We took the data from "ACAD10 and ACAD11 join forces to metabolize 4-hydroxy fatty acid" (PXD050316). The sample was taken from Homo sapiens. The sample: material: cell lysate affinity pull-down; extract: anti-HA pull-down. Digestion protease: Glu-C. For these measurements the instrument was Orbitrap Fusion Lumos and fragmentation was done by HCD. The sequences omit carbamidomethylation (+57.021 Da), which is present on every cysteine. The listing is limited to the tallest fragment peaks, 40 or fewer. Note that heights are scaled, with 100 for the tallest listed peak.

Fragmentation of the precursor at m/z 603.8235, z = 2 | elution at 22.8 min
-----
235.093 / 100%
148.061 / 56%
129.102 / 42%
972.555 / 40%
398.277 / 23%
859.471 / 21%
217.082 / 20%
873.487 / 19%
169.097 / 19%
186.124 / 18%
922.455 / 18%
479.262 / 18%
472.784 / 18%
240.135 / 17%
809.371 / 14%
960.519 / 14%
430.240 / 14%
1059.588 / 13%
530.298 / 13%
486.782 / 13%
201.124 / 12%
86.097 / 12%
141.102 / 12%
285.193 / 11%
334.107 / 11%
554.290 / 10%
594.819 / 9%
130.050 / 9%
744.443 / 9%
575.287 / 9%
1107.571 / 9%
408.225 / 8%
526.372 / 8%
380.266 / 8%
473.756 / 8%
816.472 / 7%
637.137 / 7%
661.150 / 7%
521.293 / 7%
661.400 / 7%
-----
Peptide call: VGKLKSMDLSE
Probability: 99%
Other contenders: none found
Mods: none
Formula: C51H91N13O18S
Error: -0.1 ppm
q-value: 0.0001
Order not fixed by the main ion series: G2-K3, S6-M7
Ions assigned:
m/z 86.097: immonium L/I
m/z 129.102: a2
m/z 130.050: y1-H2O
m/z 148.061: y1
m/z 186.124: internal GK
m/z 201.124: internal LS
m/z 217.082: y2-H2O
m/z 235.093: y2
m/z 285.193: b3
m/z 334.107: internal SMD
m/z 380.266: b4-H2O
m/z 398.277: b4
m/z 430.240: b8++
m/z 486.782: b9++
m/z 521.293: b10-H2O++
m/z 526.372: b5
m/z 530.298: b10++
m/z 554.290: y10++
m/z 594.819: prec-H2O++
m/z 744.443: b7
m/z 809.371: y7
m/z 859.471: b8
m/z 922.455: y8
m/z 972.555: b9
m/z 1059.588: b10
m/z 1107.571: y10